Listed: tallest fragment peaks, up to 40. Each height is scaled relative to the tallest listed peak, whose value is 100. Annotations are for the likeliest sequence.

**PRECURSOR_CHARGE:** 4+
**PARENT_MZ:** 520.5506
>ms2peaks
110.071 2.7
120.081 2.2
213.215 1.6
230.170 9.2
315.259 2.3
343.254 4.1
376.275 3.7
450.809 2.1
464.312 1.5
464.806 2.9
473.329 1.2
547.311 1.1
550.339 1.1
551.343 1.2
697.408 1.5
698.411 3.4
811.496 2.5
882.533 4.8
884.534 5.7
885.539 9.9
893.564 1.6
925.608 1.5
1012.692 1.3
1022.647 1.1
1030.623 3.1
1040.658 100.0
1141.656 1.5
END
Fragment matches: 376.275 [y1 +K(tmt)]; 893.564 [y3 +C(cam)K(tmt)]; 1030.623 [y4 +H]; 343.254 [b1 +(tmt)-L]; 547.311 [b3 +GM(ox)]; 1141.656 [y5-NH3]; 315.259 [a1]; 110.071 [imm H]; 120.081 [imm F]; 230.170 [tag ion]
Interpretation: (tmt)-LGM(ox)FNIQHC(cam)K(tmt)K(tmt)
How sure: strong
Chemical formula: C84[13C]12H158N21[15N]3O22S2
Explained intensity: 18%
Bonds covered: 5 of 10
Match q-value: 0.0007
From protein: Alpha-1-antitrypsin (SERPINA1, P01009)
Location: 248-258
Observed mass: 2078.173 Da

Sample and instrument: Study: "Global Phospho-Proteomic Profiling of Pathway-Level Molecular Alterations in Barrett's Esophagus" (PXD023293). The specimen is from Homo sapiens. Sample details: material: esophageal biopsy; multiplexed: Barrett's esophagus, paired adjacent normal and non-Barrett's control biopsies. Digestion: trypsin. The mass spectrometer used for acquisition was Q Exactive HF-X. Fragments with a clear isotope pattern were recalculated as singly charged ions.